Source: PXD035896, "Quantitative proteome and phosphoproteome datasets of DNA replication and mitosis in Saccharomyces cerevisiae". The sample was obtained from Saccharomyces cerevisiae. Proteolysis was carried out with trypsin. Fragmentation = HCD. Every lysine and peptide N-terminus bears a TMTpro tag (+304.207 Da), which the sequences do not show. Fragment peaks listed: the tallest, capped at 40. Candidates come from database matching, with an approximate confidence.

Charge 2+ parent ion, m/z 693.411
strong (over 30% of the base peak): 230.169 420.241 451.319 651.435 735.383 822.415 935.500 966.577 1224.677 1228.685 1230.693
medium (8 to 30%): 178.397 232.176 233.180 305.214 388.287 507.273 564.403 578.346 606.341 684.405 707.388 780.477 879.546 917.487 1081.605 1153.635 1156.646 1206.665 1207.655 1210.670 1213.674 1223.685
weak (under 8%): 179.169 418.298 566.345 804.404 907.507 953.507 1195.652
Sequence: DSVESLK
Probability correct: 99%
Formula: C48[13C]14H106N10[15N]4O20; Matched intensity: 53%; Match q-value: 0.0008; Protein's organism: Saccharomyces cerevisiae; Observed mass: 1384.807 Da; Order not fixed by the main ion series: none
Interpreted peaks: {"305.21": "whole tag", "420.24": "b1", "451.32": "y1", "507.27": "b2", "564.40": "y2", "578.35": "a3", "606.34": "b3", "651.44": "y3", "684.41": "precursor-H2O^2+", "707.39": "a4", "735.38": "b4", "780.48": "y4", "804.40": "b5-H2O", "822.42": "b5", "879.55": "y5", "907.51": "a6", "917.49": "b6-H2O", "935.50": "b6", "966.58": "y6"}